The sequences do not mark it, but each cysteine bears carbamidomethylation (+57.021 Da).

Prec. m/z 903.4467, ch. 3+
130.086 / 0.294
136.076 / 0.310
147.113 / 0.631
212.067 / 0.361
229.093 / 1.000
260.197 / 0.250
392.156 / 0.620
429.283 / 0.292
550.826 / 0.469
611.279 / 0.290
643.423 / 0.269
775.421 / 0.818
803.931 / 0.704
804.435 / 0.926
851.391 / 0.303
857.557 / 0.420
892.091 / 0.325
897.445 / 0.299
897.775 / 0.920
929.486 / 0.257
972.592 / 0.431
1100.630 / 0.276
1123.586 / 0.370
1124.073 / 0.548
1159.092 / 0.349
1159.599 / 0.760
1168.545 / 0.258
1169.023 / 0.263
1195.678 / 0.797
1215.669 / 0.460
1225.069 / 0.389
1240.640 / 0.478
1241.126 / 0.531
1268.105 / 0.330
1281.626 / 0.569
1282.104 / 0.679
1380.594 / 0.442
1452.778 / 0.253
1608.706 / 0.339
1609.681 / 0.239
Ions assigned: y1-NH3 130.09, Imm-Y 136.08, y1 147.11, b2-NH3 212.07, b2 229.09, y2 260.20, b3 392.16, y7++ 429.28, y9++ 550.83, y5 643.42, b7 851.39, y7 857.56, prec-H2O+++ 897.45, prec-NH3+++ 897.78, y16++ 929.49, y8 972.59, y9 1100.63, y19++ 1123.59, y20++ 1159.09, y20++ isotope 1159.60, b20++ 1168.55, y10 1215.67, b21++ 1225.07, y21++ 1240.64, b22++ 1281.63, b12 1380.59, b14 1608.71
Sequence: NNYATMRPDSTEIDQDTINRIIK, almost certain, 99%
PTMs: none
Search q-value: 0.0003
Protein's organism: Rattus norvegicus
Residues the ladder does not order: T5-R7, P8-E12, T17-I18, N19-R20

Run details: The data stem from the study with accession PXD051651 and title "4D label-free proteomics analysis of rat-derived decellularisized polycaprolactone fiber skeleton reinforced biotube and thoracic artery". organism=Rattus norvegicus. Conditions of this sample: material: decellularized polycaprolactone fiber reinforced biotube. Cleavage enzyme: trypsin. Fragmentation by HCD; spectra measured on Orbitrap Fusion.